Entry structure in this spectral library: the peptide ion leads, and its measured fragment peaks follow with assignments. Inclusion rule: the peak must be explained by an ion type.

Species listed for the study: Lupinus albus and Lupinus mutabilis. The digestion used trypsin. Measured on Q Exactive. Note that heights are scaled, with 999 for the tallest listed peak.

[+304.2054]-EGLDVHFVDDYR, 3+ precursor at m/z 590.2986
136.078 265 immonium Y
175.119 177 y1
305.212 263 intact tag
338.185 999 y2
434.255 172 b1
478.262 214 b6(2+)
491.277 167 b2
667.305 247 y5
719.387 858 b4
814.373 563 y6
818.457 400 b5
951.433 153 y7
Assignment confidence: confident

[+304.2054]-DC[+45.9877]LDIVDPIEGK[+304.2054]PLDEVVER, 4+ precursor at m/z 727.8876
175.122 193 y1
229.121 113 internal LD
305.214 201 intact tag
420.240 219 b1
569.236 111 b2
595.675 143 y13(3+)
723.419 282 y10(2+)
778.926 132 y11-H2O(2+)
787.939 211 y11(2+)
797.345 985 b4
893.008 999 y13(2+)
910.432 400 b5
950.515 286 y14(2+)
956.506 526 y8
Assignment confidence: confident

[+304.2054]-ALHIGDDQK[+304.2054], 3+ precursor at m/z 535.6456
305.212 197 intact tag
313.701 595 b3(2+)
376.250 697 b1
451.318 860 y1
456.267 83 b6(2+)
461.344 158 a2
489.334 999 b2
513.782 141 b7(2+)
579.379 119 y2
598.398 138 a3
626.392 301 b3
694.399 109 y3
866.453 388 y5
979.527 87 y6
Assignment confidence: confident

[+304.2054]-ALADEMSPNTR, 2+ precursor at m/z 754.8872
175.117 308 y1
305.212 250 intact tag
376.250 999 b1
675.398 202 b4
834.380 406 y7
949.407 188 y8
1020.448 290 y9
1133.526 417 y10
Assignment confidence: confident

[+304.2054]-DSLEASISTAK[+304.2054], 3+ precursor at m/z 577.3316
305.212 288 intact tag
420.239 259 b1
451.318 999 y1
522.356 205 y2
620.359 188 b3
710.433 265 y4
749.398 231 b4
820.437 150 b5
889.455 303 b6-H2O
907.463 167 b6
Assignment confidence: confident